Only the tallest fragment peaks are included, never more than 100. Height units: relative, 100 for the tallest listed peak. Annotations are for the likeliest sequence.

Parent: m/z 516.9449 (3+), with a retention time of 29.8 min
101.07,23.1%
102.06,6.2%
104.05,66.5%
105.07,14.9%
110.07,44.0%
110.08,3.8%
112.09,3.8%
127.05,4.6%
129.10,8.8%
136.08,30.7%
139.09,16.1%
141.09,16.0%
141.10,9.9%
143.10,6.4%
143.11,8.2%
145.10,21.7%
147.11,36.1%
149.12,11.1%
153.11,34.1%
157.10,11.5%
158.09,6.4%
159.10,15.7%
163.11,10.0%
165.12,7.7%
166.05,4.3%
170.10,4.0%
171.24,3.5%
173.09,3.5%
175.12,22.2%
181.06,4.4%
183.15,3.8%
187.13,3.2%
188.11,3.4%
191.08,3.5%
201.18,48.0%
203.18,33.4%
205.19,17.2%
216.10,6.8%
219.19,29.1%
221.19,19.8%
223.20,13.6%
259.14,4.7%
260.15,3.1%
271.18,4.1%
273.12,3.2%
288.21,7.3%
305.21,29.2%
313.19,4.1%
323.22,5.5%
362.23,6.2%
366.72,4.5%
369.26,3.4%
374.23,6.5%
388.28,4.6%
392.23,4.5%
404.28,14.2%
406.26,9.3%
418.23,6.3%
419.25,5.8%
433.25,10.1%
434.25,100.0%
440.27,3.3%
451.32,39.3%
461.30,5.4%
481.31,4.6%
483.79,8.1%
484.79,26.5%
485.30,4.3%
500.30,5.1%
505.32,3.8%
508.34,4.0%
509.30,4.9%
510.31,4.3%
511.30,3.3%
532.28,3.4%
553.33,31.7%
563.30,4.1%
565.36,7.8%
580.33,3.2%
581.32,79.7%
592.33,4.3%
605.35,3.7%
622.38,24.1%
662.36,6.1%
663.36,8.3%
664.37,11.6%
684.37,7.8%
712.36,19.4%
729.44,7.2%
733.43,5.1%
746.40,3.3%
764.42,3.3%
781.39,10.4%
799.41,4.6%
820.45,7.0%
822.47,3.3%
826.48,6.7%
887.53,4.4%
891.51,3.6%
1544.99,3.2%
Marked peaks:
- immonium Q, 101.07
- immonium E, 102.06
- immonium M, 104.05
- internal SQG, 273.12
- whole tag, 305.21
- a1, 406.26
- y5^2, 419.25
- b1, 434.25
- y1, 451.32
- a2, 553.33
- y2, 565.36
- b2, 581.32
- y3-NH3, 605.35
- y3, 622.38
- a3, 684.37
- b3, 712.36
- y4-NH3, 733.43
- b4-H2O, 781.39
- b4, 799.41
- y5-NH3, 820.45
Best hit: [iTRAQ8plex]-EFMSQGNK[iTRAQ8plex]
Probability: 99%
Next best: none found
Calculated mass: 1547.8227 Da
Cleavages seen: 7 of 7
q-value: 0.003
Residues whose order the peaks leave open: none

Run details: Organism(s): Capra hircus. Recorded for this sample: strain: Anhui white goat; material: ovary; itraq mix: prepubertal and pubertal ovaries. Protease for the digest: trypsin. Data acquired on Q Exactive HF.